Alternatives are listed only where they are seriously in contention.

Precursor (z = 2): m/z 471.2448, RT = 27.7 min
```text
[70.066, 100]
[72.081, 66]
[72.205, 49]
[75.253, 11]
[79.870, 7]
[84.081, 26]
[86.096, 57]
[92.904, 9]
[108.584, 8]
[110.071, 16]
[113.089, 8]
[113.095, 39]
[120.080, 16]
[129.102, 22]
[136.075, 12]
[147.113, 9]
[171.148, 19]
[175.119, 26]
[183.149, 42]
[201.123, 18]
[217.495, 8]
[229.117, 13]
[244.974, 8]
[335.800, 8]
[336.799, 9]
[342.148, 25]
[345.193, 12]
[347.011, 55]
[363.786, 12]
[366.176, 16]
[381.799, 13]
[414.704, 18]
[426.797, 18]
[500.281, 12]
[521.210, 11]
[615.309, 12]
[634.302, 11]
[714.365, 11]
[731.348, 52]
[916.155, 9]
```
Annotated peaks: 175.119 [y1], 521.210 [y4], 634.302 [y5], 731.348 [y6], 366.176 [y6(2+)], 414.704 [y7(2+)], 183.149 [a2], 70.066 [Imm-P], 86.096 [Imm-L/I]
Candidate: LPPLAC[Carbamidomethyl]DR (high, 99%)
Elemental formula: C40H68N12O12S; Intensity explained: 37%; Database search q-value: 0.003; Protein: Uncharacterized protein (NITMOv2_4556, A0A0K2GJ21); Position in protein: 162-169; Observed mass: 940.475 Da; Order taken from the database: A5-D7

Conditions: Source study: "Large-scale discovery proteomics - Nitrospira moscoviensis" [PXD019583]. Species sampled: Nitrospira moscoviensis. Enzymatic digestion was performed using trypsin. Instrument = Q Exactive.